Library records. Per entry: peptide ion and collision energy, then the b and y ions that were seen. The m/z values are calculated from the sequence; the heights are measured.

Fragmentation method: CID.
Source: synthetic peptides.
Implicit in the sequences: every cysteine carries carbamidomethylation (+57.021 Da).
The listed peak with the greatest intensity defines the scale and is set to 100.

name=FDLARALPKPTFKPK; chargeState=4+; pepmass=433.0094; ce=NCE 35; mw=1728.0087
m/z          Intensity    annotation
147.113      1            y_1
207.464      1            y_5³⁺
244.166      1            y_2
260.168      1            y_4²⁺
263.103      18           b_2
282.513      1            y_7³⁺
302.166      1            b_5²⁺
310.692      1            y_5²⁺
314.864      1            y_8³⁺
338.203      1            b_9³⁺
352.559      1            y_9³⁺
359.218      11           y_6²⁺
372.261      1            y_3
376.187      3            b_3
376.238      3            y_10³⁺
394.227      6            b_7²⁺
404.236      1            b_11³⁺
423.266      1            y_7²⁺
428.271      1            y_11³⁺
442.753      1            b_8²⁺
447.224      1            b_4
451.950      12           y_12³⁺
453.259      1            b_12³⁺
471.792      9            y_8²⁺
495.957      1            b_13³⁺
506.801      1            b_9²⁺
519.329      1            y_4
527.987      100          y_14³⁺
528.308      100          b_14³⁺
528.334      100          y_9²⁺
555.327      1            b_10²⁺
563.853      2            y_10²⁺
603.325      1            b_5
605.851      1            b_11²⁺
620.377      1            y_5
674.362      2            b_6
677.422      1            y_12²⁺
717.429      7            y_6
743.432      1            b_13²⁺
787.446      3            b_7
791.477      1            y_14²⁺
845.524      1            y_7
884.499      1            b_8
942.577      1            y_8
1012.594     1            b_9
$$$$

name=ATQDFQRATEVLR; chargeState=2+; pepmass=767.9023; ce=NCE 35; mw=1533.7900
m/z          Intensity    annotation
288.203      2            y_2
301.151      1            b_3
387.271      15           y_3
416.178      2            b_4
422.754      1            y_7²⁺
424.206      1            b_7²⁺
459.725      1            b_8²⁺
486.783      2            y_8²⁺
510.249      1            b_9²⁺
516.314      4            y_4
560.317      100          y_9²⁺
563.246      1            b_5
574.770      1            b_10²⁺
617.362      10           y_5
617.831      10           y_10²⁺
624.304      3            b_11²⁺
680.846      1            b_12²⁺
681.860      3            y_11²⁺
688.399      16           y_6
691.305      1            b_6
732.384      3            y_12²⁺
844.500      1            y_7
847.406      6            b_7
918.443      4            b_8
972.559      1            y_8
1019.490     3            b_9
1119.627     1            y_9
1148.533     27           b_10
1234.654     1            y_10
1247.601     10           b_11
1360.686     20           b_12
1362.712     1            y_11
$$$$

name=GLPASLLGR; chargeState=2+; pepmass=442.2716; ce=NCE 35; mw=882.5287
m/z          Intensity    annotation
171.113      1            b_2
175.119      1            y_1
232.140      2            y_2
268.166      1            b_3
339.203      1            b_4
345.224      2            y_3
357.219      100          y_7²⁺
426.235      1            b_5
458.309      1            y_4
539.319      1            b_6
545.341      2            y_5
616.378      1            y_6
652.403      2            b_7
709.424      1            b_8
713.430      6            y_7
$$$$

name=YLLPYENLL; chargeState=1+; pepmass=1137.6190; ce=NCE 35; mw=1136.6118
m/z          Intensity    annotation
359.229      1            y_3
390.239      5            b_3
487.292      2            b_4
488.271      1            y_4
650.355      4            b_5
651.335      1            y_5
748.388      100          y_6
779.397      12           b_6
861.472      31           y_7
893.440      11           b_7
1006.524     45           b_8
$$$$

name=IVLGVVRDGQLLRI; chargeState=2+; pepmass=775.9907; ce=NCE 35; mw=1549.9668
m/z          Intensity    annotation
288.203      1            y_2
326.244      1            b_3
369.255      1            b_7²⁺
383.265      1            b_4
401.287      1            y_3
455.279      1            b_9²⁺
482.334      1            b_5
514.371      1            y_4
519.309      1            b_10²⁺
535.327      1            y_9²⁺
575.851      1            b_11²⁺
581.402      1            b_6
584.862      1            y_10²⁺
613.372      1            y_11²⁺
632.393      1            b_12²⁺
642.430      1            y_5
669.914      1            y_12²⁺
699.451      19           y_6
710.443      8            b_13²⁺
719.449      100          y_13²⁺
737.503      2            b_7
814.478      3            y_7
852.530      20           b_8
909.552      1            b_9
970.579      1            y_8
1037.610     2            b_10
1069.648     1            y_9
1150.694     2            b_11
1168.716     1            y_10
1225.738     1            y_11
1263.778     2            b_12
1419.879     1            b_13
$$$$

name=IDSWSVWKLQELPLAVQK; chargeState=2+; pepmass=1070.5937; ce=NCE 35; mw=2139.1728
m/z          Intensity    annotation
316.150      1            b_3
374.240      6            y_3
445.277      9            y_4
502.230      1            b_4
513.303      1            y_9²⁺
558.298      3            b_9²⁺
558.361      3            y_5
569.845      1            y_10²⁺
589.262      1            b_5
622.327      2            b_10²⁺
633.893      2            y_11²⁺
655.414      66           y_6
686.848      1            b_11²⁺
688.330      6            b_6
726.932      4            y_12²⁺
743.390      3            b_12²⁺
768.498      27           y_7
776.466      2            y_13²⁺
791.917      1            b_13²⁺
819.983      5            y_14²⁺
848.459      1            b_14²⁺
874.409      6            b_7
883.977      3            b_15²⁺
897.540      21           y_8
913.022      7            y_15²⁺
933.512      2            b_16²⁺
956.538      100          y_16²⁺
997.541      3            b_17²⁺
1002.504     5            b_8
1014.052     3            y_17²⁺
1025.599     22           y_9
1115.588     19           b_9
1138.683     52           y_10
1243.647     13           b_10
1266.778     34           y_11
1372.690     20           b_11
1452.857     44           y_12
1485.774     37           b_12
1551.926     7            y_13
1582.826     1            b_13
1638.958     7            y_14
1695.911     6            b_14
1766.948     10           b_15
1825.037     1            y_15
1866.016     13           b_16
1994.075     1            b_17
$$$$

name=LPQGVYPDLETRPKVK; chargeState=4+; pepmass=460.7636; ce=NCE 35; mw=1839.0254
m/z          Intensity    annotation
147.113      1            y_1
157.781      1            y_4³⁺
211.144      1            b_2
243.497      1            y_6³⁺
246.181      1            y_2
286.512      1            y_7³⁺
314.219      1            y_5²⁺
324.206      2            y_8³⁺
339.203      1            b_3
364.742      3            y_6²⁺
374.276      1            y_3
394.900      63           y_10³⁺
396.224      2            b_4
429.264      3            y_7²⁺
449.254      15           y_11³⁺
471.329      1            y_4
485.806      9            y_8²⁺
495.293      34           b_5
501.284      1            y_13³⁺
532.291      1            b_14³⁺
543.319      12           y_9²⁺
576.321      3            y_15³⁺
591.846      100          y_10²⁺
658.356      17           b_6
673.377      9            y_11²⁺
685.359      1            b_12²⁺
722.912      1            y_12²⁺
728.478      1            y_6
751.422      1            y_13²⁺
755.409      1            b_7
857.520      1            y_7
870.436      1            b_8
983.520      1            b_9
$$$$

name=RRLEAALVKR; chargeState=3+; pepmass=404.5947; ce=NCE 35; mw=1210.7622
m/z          Intensity    annotation
152.111      1            y_2²⁺
157.108      9            b_2²⁺
175.119      65           y_1
213.650      3            b_3²⁺
258.187      5            y_4²⁺
278.172      29           b_4²⁺
293.705      4            y_5²⁺
303.214      11           y_2
313.210      10           b_2
313.690      10           b_5²⁺
329.224      5            y_6²⁺
349.209      14           b_6²⁺
393.745      3            y_7²⁺
402.282      1            y_3
426.294      1            b_3
450.287      3            y_8²⁺
455.285      19           b_8²⁺
515.366      14           y_4
519.333      100          b_9²⁺
528.338      12           y_9²⁺
555.336      2            b_4
586.404      8            y_5
626.373      1            b_5
657.441      10           y_6
697.410      1            b_6
786.483      1            y_7
810.494      2            b_7
899.567      1            y_8
909.563      3            b_8
$$$$

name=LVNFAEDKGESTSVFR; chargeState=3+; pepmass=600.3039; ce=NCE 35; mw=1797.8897
m/z          Intensity    annotation
175.119      1            y_1
211.132      1            y_3²⁺
213.160      6            b_2
305.171      1            y_5²⁺
322.187      4            y_2
327.203      5            b_3
348.687      2            y_6²⁺
413.209      1            y_7²⁺
421.256      8            y_3
441.719      2            y_8²⁺
459.240      1            b_8²⁺
474.271      5            b_4
487.751      3            b_9²⁺
505.767      3            y_9²⁺
508.288      12           y_4
545.308      5            b_5
552.272      11           b_10²⁺
563.280      7            y_10²⁺
609.336      5            y_5
627.802      4            y_11²⁺
646.312      3            b_12²⁺
663.320      25           y_12²⁺
674.351      3            b_6
689.828      8            b_13²⁺
696.367      10           y_6
736.854      8            y_13²⁺
739.362      3            b_14²⁺
789.378      2            b_7
793.876      100          y_14²⁺
812.896      5            b_15²⁺
825.410      3            y_7
843.410      11           y_15²⁺
882.432      2            y_8
917.473      1            b_8
974.494      2            b_9
1010.527     1            y_9
1103.537     3            b_10
1125.553     1            y_10
1190.569     1            b_11
$$$$